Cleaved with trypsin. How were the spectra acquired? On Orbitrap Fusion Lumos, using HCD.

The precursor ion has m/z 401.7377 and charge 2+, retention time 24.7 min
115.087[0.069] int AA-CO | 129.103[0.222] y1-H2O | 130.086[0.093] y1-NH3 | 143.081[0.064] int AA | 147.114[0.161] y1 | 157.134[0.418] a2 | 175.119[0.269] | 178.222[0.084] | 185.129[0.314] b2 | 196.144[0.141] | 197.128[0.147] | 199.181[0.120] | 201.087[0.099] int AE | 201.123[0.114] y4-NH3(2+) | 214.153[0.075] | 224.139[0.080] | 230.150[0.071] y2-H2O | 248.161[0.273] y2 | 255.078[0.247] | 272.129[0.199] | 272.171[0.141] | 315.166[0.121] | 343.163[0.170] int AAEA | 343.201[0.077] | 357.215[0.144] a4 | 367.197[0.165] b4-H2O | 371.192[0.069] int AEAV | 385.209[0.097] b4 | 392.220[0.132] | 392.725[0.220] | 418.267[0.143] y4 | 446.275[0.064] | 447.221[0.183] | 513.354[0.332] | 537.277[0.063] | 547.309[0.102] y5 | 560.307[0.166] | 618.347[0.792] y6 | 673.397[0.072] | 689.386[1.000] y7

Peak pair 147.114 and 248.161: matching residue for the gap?
The gap amounts to 101.047; the matching residue is threonine (T) at residue mass 101.048.

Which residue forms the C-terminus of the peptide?
K (lysine).

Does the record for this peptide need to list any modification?
No modifications to list.

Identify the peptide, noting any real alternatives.
IAAEAVTK
P(correct): 99%

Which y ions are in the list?
y1, y2, y4, y5, y6 and y7.